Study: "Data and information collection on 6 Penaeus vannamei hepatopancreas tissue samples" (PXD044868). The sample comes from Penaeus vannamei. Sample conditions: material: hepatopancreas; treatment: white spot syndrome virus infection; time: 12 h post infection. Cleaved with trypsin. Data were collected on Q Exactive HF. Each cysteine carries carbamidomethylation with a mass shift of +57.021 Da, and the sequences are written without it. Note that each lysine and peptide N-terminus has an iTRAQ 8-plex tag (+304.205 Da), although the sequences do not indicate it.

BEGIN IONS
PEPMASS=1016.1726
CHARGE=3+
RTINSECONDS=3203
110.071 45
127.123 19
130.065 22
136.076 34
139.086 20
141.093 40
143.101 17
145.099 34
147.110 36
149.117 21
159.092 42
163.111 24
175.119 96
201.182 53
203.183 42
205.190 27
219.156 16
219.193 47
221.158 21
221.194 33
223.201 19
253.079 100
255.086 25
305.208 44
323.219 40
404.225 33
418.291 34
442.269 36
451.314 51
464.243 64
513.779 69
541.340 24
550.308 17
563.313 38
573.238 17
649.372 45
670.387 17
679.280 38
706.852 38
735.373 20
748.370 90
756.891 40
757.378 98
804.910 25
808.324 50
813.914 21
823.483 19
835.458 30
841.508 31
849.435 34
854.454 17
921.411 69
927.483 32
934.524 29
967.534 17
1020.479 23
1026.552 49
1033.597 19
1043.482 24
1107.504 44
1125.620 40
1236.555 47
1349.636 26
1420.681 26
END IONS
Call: HVEQEVVGDDTLAIESVLECDTQR
How sure: high, 99%
Could also be: n/a
Chemical formula: C120[13C]7H208N35[15N]O48S
Precursor error: +3.0 ppm
Backbone bonds with an ion: 18 of 23
Protein: ATP-binding cassette sub-family F member 3 (C7M84_011702, A0A423T0K4)
Position in protein: 235-258
Measured neutral mass: 3045.496 Da
Order not fixed by the main ion series: Q4-E5, G8-D10, C20-D21, T22-Q23
Peak identities: 110.07: H immonium, 175.12: y1, 404.23: y3, 442.27: b1, 464.24: b5 2+, 513.78: b6 2+, 541.34: b2, 563.31: b7 2+, 670.39: b3, 679.28: y5, 706.85: b10 2+, 748.37: b11-H2O 2+, 757.38: b11 2+, 804.91: b12-H2O 2+, 808.32: y6, 813.91: b12 2+, 849.44: b13 2+, 921.41: y7, 927.48: b5, 1020.48: y8, 1026.55: b6, 1107.50: y9, 1125.62: b7, 1236.56: y10, 1349.64: y11, 1420.68: y12